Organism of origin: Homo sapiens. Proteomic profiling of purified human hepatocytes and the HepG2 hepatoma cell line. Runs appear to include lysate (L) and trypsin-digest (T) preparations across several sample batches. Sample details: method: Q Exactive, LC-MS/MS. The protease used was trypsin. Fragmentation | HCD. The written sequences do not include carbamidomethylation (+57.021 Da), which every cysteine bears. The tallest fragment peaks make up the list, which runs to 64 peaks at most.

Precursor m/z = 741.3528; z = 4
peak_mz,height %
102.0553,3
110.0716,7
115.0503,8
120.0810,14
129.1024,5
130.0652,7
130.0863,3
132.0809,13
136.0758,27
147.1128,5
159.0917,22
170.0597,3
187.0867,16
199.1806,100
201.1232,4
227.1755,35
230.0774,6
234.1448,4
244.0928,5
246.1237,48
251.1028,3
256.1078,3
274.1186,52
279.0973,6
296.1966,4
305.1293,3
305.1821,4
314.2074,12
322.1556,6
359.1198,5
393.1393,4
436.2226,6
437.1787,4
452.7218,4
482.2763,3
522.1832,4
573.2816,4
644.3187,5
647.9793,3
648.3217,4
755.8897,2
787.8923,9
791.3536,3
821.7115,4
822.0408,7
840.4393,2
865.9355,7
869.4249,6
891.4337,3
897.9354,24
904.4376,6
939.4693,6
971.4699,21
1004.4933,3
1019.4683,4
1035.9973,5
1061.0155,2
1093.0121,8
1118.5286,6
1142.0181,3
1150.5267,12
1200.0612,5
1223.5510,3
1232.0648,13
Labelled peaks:
ion	m/z
y1	147.1128
y2	234.1448
y3	305.1821
y4	436.2226
y5	573.2816
y6	644.3187
y7	791.3536
y8	904.4376
y8^2	452.7218
y9	1019.4683
y10	1118.5286
y14^2	787.8923
y15^2	869.4249
y16^2	897.9354
y17^2	971.4699
y17^3	647.9793
y18^2	1035.9973
y19^2	1093.0121
y20^2	1150.5267
y21^2	1232.0648
y21^3	821.7115
b2	227.1755
b3	314.2074
y1-H2O	129.1024
y1-NH3	130.0863
y8-CH4SO	840.4393
y14-CH4SO^2	755.8897
y16-CH4SO^2	865.9355
y17-CH4SO^2	939.4693
y19-CH4SO^2	1061.0155
y20-NH3^2	1142.0181
y21-CH4SO^2	1200.0612
y21-NH3^2	1223.5510
b3-H2O	296.1966
b4-H2O	482.2763
a2	199.1806
int(IS)	201.1232
int(DN)	230.0774
int(NE)	244.0928
int(SW-CO)	246.1237
int(YS)	251.1028
int(SW-H2O)	256.1078
int(SW)	274.1186
int(YD)	279.0973
int(DNE)	359.1198
int(YDN)	393.1393
int(SWY)	437.1787
int(YDNE)	522.1832
imm(E)	102.0553
imm(H)	110.0716
imm(F)	120.0810
imm(Y)	136.0758
imm(W)	159.0917
y21^3 M+1	822.0408
Interpretation: LISWYDNEFGYSNRVVDLM(ox)AHMASK
Confidence in the match: confident
Not ruled out: n/a
Monoisotopic mass: 2961.3789 Da | Mass error: +1.1 ppm | Explained intensity: 90% | Bond coverage: 20 of 24 | Organism: Homo sapiens | Measured neutral mass: 2961.382 Da | Stretches of unproven order: S12-V15